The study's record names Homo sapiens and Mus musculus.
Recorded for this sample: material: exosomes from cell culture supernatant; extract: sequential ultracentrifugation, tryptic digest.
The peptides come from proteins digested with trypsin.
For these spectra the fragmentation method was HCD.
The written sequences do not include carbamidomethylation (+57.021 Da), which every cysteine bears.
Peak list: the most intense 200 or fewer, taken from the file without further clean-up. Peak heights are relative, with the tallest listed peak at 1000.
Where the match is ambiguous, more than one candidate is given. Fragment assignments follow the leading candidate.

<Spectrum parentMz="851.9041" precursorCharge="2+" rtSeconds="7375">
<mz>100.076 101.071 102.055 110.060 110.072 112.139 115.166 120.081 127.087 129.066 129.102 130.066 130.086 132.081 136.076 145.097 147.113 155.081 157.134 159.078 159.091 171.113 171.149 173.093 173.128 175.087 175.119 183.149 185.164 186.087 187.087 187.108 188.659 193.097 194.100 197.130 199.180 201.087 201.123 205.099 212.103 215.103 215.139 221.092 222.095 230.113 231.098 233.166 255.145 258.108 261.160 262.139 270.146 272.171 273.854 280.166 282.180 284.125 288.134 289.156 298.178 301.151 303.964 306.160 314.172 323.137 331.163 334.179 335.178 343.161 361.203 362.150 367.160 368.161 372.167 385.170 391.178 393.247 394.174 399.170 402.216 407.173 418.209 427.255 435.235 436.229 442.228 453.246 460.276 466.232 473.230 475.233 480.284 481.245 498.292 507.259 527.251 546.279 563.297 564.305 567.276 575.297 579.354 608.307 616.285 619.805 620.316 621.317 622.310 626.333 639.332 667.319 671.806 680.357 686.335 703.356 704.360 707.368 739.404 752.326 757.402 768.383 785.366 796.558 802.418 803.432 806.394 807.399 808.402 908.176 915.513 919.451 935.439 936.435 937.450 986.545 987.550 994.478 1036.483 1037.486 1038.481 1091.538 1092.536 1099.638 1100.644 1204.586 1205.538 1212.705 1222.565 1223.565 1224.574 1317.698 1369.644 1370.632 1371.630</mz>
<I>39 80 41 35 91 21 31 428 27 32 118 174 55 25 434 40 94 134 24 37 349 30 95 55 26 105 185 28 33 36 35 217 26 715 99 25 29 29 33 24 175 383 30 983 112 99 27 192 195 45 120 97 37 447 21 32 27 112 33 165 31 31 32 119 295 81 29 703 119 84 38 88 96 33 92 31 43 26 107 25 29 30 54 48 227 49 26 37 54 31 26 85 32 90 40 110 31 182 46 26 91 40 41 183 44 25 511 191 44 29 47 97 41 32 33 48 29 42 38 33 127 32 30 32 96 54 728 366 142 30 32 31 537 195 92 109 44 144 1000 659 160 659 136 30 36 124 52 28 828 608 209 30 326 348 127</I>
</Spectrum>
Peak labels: 101.07 [imm(Q)]; 102.06 [imm(E)]; 120.08 [imm(F)]; 136.08 [imm(Y)]; 159.09 [imm(W)]; 175.12 [y1]; 186.09 [internal GQ]; 193.10 [a2]; 194.10 [a2 isotope]; 221.09 [b2]; 222.10 [b2 isotope]; 231.10 [internal TE]; 233.17 [internal LF-CO]; 255.15 [y2-NH3]; 261.16 [internal LF]; 272.17 [y2]; 288.13 [internal WT]; 334.18 [b3]; 372.17 [internal WGQ]; 418.21 [y3-NH3]; 435.24 [y3]; 481.25 [b4]; 563.30 [y4]; 564.31 [y4 isotope]; 620.32 [y5]; 621.32 [y5 isotope]; 639.33 [a5]; 667.32 [b5]; 806.39 [y6]; 807.40 [y6 isotope]; 808.40 [y6 2nd isotope]; 935.44 [y7]; 936.44 [y7 isotope]; 1036.48 [y8]; 1037.49 [y8 isotope]; 1038.48 [y8 2nd isotope]; 1205.54 [y9-NH3]; 1222.57 [y9]; 1223.57 [y9 isotope]; 1224.57 [y9 2nd isotope]; 1369.64 [y10]
Shortlist:
#1 GYLFWTEWGQYPR (confidence 99%)
PTMs: none; Formula: C84H107N19O20; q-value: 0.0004; Taxon: Homo sapiens; Order not fixed by the main ion series: G1-Y2